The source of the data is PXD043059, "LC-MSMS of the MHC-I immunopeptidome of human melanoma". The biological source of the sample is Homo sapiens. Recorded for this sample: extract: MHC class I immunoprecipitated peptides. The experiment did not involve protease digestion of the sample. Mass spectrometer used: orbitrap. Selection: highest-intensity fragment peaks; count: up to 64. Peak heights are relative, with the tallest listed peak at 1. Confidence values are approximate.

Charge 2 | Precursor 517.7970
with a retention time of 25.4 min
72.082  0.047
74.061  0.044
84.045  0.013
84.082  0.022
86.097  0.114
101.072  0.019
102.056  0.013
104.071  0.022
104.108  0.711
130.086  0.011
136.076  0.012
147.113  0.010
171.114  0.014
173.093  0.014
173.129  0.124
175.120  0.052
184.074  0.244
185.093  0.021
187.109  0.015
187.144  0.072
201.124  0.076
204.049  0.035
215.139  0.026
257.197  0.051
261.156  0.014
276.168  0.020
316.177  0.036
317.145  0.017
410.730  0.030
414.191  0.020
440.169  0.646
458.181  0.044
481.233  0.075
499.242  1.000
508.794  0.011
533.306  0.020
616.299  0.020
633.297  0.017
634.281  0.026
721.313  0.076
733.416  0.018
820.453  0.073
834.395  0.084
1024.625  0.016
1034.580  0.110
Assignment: TLSSIKETR
Confidence: fairly confident, 90%
Modified residues: none
Molecular formula: C43H79N13O16
Calculated monoisotopic mass: 1033.5768 Da
Cleavages seen: 5 of 8
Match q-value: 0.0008
Taxon: Homo sapiens
Observed mass: 1033.579 Da
Fragment annotation: {"86.097": "imm. L/I", "1034.580": "precursor", "820.453": "y7", "187.144": "a2", "175.120": "y1", "74.061": "a1", "410.730": "y7++", "215.139": "b2", "84.082": "imm. K-NH3", "276.168": "y2", "533.306": "y4", "733.416": "y6", "84.045": "imm. E-H2O", "102.056": "imm. E", "508.794": "precursor-H2O++"}